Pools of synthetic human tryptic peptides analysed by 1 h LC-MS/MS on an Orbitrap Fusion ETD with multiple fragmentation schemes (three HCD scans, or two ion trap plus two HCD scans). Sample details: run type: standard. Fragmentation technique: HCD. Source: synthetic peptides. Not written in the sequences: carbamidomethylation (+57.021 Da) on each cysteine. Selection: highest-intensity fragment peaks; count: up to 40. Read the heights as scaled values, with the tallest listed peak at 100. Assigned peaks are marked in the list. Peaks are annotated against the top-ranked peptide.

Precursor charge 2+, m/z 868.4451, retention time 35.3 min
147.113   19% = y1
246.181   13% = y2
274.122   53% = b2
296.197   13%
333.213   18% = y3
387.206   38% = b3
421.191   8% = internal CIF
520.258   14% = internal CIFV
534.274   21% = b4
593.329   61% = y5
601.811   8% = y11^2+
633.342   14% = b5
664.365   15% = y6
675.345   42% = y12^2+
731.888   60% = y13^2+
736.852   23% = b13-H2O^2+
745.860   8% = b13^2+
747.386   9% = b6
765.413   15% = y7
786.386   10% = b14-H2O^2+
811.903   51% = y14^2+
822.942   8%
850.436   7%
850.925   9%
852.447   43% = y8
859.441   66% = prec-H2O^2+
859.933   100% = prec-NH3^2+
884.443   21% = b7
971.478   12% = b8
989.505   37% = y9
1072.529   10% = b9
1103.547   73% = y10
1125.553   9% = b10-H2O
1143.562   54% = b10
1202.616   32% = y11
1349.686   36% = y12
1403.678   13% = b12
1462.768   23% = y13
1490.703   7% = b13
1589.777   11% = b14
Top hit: ICIFVNHSTAPYSVK, 0.99
Calculated monoisotopic mass: 1734.8763 Da; Error: -0.4 ppm; Intensity explained: 97%; Cleavages seen: 13 of 14; Measured neutral mass: 1734.876 Da; Order not shown by the fragments: P11-Y12